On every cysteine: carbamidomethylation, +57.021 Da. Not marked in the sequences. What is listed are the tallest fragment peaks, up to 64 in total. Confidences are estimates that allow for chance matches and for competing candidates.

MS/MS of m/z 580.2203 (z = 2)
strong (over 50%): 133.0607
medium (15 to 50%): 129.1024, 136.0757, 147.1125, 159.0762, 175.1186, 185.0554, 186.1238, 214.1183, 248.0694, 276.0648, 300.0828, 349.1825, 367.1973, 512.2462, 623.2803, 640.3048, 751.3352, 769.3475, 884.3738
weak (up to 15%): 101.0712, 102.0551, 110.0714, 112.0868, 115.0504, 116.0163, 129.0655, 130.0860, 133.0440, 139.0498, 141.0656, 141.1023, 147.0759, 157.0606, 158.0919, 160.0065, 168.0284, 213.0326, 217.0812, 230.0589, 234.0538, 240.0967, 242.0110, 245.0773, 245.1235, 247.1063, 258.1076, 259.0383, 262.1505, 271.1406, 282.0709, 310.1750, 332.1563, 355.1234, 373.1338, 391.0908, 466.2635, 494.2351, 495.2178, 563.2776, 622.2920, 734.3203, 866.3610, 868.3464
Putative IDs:
- DCDEQYSSR | 99%
Mods: only the fixed ones | Molecular formula: C44H66N14O21S | Calculated mass: 1158.4248 Da | Precursor mass error: +1.1 ppm | Explained intensity: 53% | Protein match: GEO08076p1 (Dmel\CG7781, Q9VLP2) | Location: 47-55 | Order not fixed by the main ion series: D1-C2
Annotated peaks:
- 101.0712: immonium Q
- 102.0551: immonium E
- 112.0868: immonium R-NH3
- 133.0440: immonium C(cam)
- 136.0757: immonium Y
- 158.0919: y(1)-NH3
- 175.1186: y(1)
- 217.0812: internal DE-CO
- 240.0967: internal EQ-H2O
- 245.0773: internal DE
- 245.1235: y(2)-NH3
- 248.0694: a(2)
- 258.1076: internal EQ
- 262.1505: y(2)
- 276.0648: b(2)
- 332.1563: y(3)-NH3
- 349.1825: y(3)
- 355.1234: internal DEQ-H2O
- 373.1338: internal DEQ
- 391.0908: b(3)
- 494.2351: y(4)-H2O
- 495.2178: y(4)-NH3
- 512.2462: y(4)
- 622.2920: y(5)-H2O
- 623.2803: y(5)-NH3
- 640.3048: y(5)
- 751.3352: y(6)-H2O
- 769.3475: y(6)
- 866.3610: y(7)-H2O
- 884.3738: y(7)

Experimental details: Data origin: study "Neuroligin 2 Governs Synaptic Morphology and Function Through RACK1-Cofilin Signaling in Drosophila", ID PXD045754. Sample from Drosophila melanogaster. Conditions of this sample: extract: affinity pull-down. The digest was prepared with trypsin. Recorded with HCD fragmentation (instrument: Q Exactive).